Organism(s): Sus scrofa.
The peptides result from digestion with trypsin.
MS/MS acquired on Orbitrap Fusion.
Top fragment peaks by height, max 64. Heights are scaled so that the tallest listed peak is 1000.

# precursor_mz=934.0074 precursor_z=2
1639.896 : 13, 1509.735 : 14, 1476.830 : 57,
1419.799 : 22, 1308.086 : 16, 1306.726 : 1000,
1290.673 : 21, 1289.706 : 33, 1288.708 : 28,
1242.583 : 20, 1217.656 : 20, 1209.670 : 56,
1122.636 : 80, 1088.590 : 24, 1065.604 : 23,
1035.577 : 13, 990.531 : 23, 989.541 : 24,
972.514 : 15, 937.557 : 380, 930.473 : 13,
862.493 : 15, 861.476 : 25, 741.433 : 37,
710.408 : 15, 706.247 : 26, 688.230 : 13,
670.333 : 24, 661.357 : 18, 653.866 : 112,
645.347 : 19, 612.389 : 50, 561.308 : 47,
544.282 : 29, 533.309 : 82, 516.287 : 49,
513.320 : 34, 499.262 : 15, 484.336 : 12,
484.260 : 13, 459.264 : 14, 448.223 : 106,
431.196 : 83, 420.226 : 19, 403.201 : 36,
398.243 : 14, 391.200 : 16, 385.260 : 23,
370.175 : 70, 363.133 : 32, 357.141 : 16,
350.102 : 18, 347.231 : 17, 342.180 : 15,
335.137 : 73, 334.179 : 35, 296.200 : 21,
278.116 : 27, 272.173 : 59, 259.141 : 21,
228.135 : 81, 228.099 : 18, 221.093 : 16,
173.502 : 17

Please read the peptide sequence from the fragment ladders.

A neutral mass of 1866.000 Da follows from the precursor at m/z 934.0074 with charge 2+.

Series: y; read from: C-terminus; start: water plus a proton (19.018):
y2 272.173: +253.155 = a gap, perhaps P + R
y3 385.260: +113.087 = L/I
y4 513.320: +128.060 = Q
y5 612.389: +99.069 = V
y6 741.433: +129.044 = E
y8 937.557: +196.124 = a gap, perhaps P + V
y9 1065.604: +128.047 = Q
y10 1122.636: +57.032 = G
y11 1209.670: +87.034 = S
y12 1306.726: +97.056 = P
y13 1419.799: +113.073 = L/I
y14 1476.830: +57.031 = G
y15 1639.896: +163.066 = Y
MH+ minus the last y ion: 227.11 = a gap, perhaps L/I + N, or Q + V

b-ion ladder, read starting at the N-terminus, from a single proton (1.007):
b2 228.135: +227.128 = a gap, perhaps A + R, or L/I + N, or Q + V
b3 391.200: +163.065 = Y
b4 448.223: +57.023 = G
b5 561.308: +113.085 = L/I
b ion 930.473: +369.165 = residues left unassigned

Result: {227.128}YGLPSGQ{196.124}EVQL{253.155}, incomplete where a mass is shown. Leu and Ile weigh the same, so both are written L.

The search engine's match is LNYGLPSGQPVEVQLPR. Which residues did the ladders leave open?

Gap 227.128 -> LN (227.127)
Gap 196.124 -> PV (196.121)
Gap 253.155 -> PR (253.154)
Its calculated mass is 1866.000 Da, and the precursor gives 1866.000.

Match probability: 99%
Ion assignments: y2 272.173, y3 385.260, y4 513.320, y5 612.389, y6 741.433, y8 937.557, y9 1065.604, y9 2+ 533.309, y10 1122.636, y11 1209.670, y12 1306.726, y12 2+ 653.866, y13 1419.799, y13 2+ 710.408, y14 1476.830, y15 1639.896, b2 228.135, b3 391.200, b4 448.223, b5 561.308, b9 930.473, y12-H2O 1288.708, y12-NH3 1289.706, y12-NH3 2+ 645.347, b4-NH3 431.196, b5-NH3 544.282, a4 420.226, int YG 221.093, int NY 278.116, int YGL 334.179, int NYG 335.137, int PSGQ 370.175